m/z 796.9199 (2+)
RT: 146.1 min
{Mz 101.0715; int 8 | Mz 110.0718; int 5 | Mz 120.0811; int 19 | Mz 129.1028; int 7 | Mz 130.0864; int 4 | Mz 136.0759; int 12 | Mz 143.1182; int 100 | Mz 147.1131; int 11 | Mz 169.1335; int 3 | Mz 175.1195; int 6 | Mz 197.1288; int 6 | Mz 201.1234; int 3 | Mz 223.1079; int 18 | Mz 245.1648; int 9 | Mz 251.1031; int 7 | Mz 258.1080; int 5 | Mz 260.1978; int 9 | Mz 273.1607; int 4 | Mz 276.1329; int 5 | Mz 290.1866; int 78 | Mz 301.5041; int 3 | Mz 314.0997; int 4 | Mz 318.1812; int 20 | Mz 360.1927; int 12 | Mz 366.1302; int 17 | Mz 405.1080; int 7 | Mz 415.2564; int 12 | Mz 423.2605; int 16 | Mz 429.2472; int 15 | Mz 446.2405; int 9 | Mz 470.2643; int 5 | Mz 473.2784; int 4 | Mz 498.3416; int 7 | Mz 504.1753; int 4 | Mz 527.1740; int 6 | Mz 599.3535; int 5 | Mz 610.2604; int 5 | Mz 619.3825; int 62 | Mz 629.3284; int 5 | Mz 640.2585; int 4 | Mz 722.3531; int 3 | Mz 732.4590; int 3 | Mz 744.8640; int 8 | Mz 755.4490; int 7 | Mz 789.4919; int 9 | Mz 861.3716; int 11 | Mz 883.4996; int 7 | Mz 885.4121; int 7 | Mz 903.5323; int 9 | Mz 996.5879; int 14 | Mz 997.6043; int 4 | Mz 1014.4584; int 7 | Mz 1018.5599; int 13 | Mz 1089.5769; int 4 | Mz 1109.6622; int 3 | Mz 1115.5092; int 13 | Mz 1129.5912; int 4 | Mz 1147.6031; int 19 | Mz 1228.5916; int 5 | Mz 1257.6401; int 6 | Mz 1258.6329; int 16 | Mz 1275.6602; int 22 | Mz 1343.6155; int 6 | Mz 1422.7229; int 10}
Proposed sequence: (cam)-LFQEDNGLPVYLK
Chance of being right: 40%
Could also be: (cam)-LFQEDNGIPVYLK 40%; anything else 20%
The I/L forms fit the peaks equally well.
Observed mass: 1591.825 Da
Labelled peaks, assuming the first:
{Mz 101.0715; int 8; id imm. Q | Mz 110.0718; int 5; id unassigned | Mz 120.0811; int 19; id imm. F | Mz 129.1028; int 7; id y1-H2O | Mz 130.0864; int 4; id y1-NH3 | Mz 136.0759; int 12; id imm. Y | Mz 143.1182; int 100; id a1 | Mz 147.1131; int 11; id y1 | Mz 169.1335; int 3; id PV-CO internal | Mz 175.1195; int 6; id unassigned | Mz 197.1288; int 6; id PV internal | Mz 201.1234; int 3; id unassigned | Mz 223.1079; int 18; id unassigned | Mz 245.1648; int 9; id unassigned | Mz 251.1031; int 7; id unassigned | Mz 258.1080; int 5; id QE internal | Mz 260.1978; int 9; id y2 | Mz 273.1607; int 4; id unassigned | Mz 276.1329; int 5; id FQ internal | Mz 290.1866; int 78; id a2 | Mz 301.5041; int 3; id unassigned | Mz 314.0997; int 4; id unassigned | Mz 318.1812; int 20; id b2 | Mz 360.1927; int 12; id PVY internal | Mz 366.1302; int 17; id unassigned | Mz 405.1080; int 7; id unassigned | Mz 415.2564; int 12; id unassigned | Mz 423.2605; int 16; id y3 | Mz 429.2472; int 15; id unassigned | Mz 446.2405; int 9; id b3 | Mz 470.2643; int 5; id unassigned | Mz 473.2784; int 4; id LPVY internal | Mz 498.3416; int 7; id unassigned | Mz 504.1753; int 4; id unassigned | Mz 527.1740; int 6; id unassigned | Mz 599.3535; int 5; id unassigned | Mz 610.2604; int 5; id unassigned | Mz 619.3825; int 62; id y5 | Mz 629.3284; int 5; id y11-H2O++ | Mz 640.2585; int 4; id unassigned | Mz 722.3531; int 3; id unassigned | Mz 732.4590; int 3; id y6 | Mz 744.8640; int 8; id unassigned | Mz 755.4490; int 7; id unassigned | Mz 789.4919; int 9; id y7 | Mz 861.3716; int 11; id b7 | Mz 883.4996; int 7; id unassigned | Mz 885.4121; int 7; id unassigned | Mz 903.5323; int 9; id y8 | Mz 996.5879; int 14; id unassigned | Mz 997.6043; int 4; id unassigned | Mz 1014.4584; int 7; id unassigned | Mz 1018.5599; int 13; id y9 | Mz 1089.5769; int 4; id unassigned | Mz 1109.6622; int 3; id unassigned | Mz 1115.5092; int 13; id unassigned | Mz 1129.5912; int 4; id y10-H2O | Mz 1147.6031; int 19; id y10 | Mz 1228.5916; int 5; id unassigned | Mz 1257.6401; int 6; id y11-H2O | Mz 1258.6329; int 16; id y11-NH3 | Mz 1275.6602; int 22; id y11 | Mz 1343.6155; int 6; id unassigned | Mz 1422.7229; int 10; id y12}

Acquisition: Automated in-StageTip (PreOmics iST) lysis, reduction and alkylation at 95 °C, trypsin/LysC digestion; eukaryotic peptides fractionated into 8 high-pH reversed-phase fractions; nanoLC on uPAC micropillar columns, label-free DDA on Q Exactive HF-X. Sample conditions: organism: Gallus gallus; fraction: high-pH fraction 7. Digestion: trypsin. How were the ions fragmented? By HCD.